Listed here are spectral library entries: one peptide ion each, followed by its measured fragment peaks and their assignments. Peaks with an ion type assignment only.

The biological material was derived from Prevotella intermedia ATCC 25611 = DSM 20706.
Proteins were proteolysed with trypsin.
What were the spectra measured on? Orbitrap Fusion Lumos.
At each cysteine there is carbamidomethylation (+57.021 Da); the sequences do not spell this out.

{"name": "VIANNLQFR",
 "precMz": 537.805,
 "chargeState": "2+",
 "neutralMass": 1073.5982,
 "Mz": [86.0966, 120.0813, 175.1199, 185.1658, 213.1610, 228.1349, 300.1316, 322.1895, 413.2194, 450.2486, 563.3334, 677.3774, 791.4210, 845.4335, 862.4585, 975.5428],
 "height": [0.45, 0.10, 0.07, 0.65, 0.21, 0.03, 0.03, 0.07, 0.08, 0.09, 0.06, 0.10, 0.21, 0.07, 1.00, 0.07],
 "label": ["imm L/I", "imm F", "y1", "a2", "b2", "int. NL", "int. ANN", "y2", "int. IANN", "y3", "y4", "y5", "y6", "y7-17", "y7", "y8"]}
Estimated confidence: 99%

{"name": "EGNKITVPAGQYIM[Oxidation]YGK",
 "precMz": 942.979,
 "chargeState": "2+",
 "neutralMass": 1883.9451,
 "Mz": [129.1017, 204.1332, 226.1184, 301.1156, 367.1989, 411.1976, 429.2087, 514.2321, 517.2385, 524.2820, 542.2925, 625.3296, 627.3134, 630.3256, 643.3422, 714.4105, 724.3991, 742.4063, 910.9786, 1079.5499, 1143.5476, 1242.6208, 1279.6675, 1343.6622],
 "height": [0.23, 0.15, 0.22, 0.11, 0.14, 0.15, 0.15, 0.16, 0.14, 0.53, 0.32, 0.10, 0.13, 0.20, 0.12, 0.11, 0.37, 0.27, 0.10, 0.81, 1.00, 0.12, 0.32, 0.30],
 "label": ["y1-18", "y2", "int. PAG", "b3", "y3", "b4-18", "b4", "y4", "int. PAGQY", "b5-18", "b5", "b6-18", "y5", "int. PAGQYI", "b6", "a7", "b7-18", "b7", "p-64^2", "y10-64", "y10", "y11", "y12-64", "y12"]}
Estimated confidence: 99%

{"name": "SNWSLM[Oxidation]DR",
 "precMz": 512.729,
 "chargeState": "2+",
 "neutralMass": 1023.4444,
 "Mz": [86.0960, 158.0919, 175.1187, 290.1451, 371.1353, 373.1838, 437.1818, 486.2674, 550.2651, 573.2988, 619.2872, 637.2974],
 "height": [0.43, 0.10, 0.35, 0.10, 0.07, 0.09, 0.29, 0.31, 0.44, 0.60, 0.08, 1.00],
 "label": ["imm L/I", "y1-17", "y1", "y2", "b3-17", "y3-64", "y3", "y4-64", "y4", "y5-64", "y5-18", "y5"]}
Estimated confidence: 99%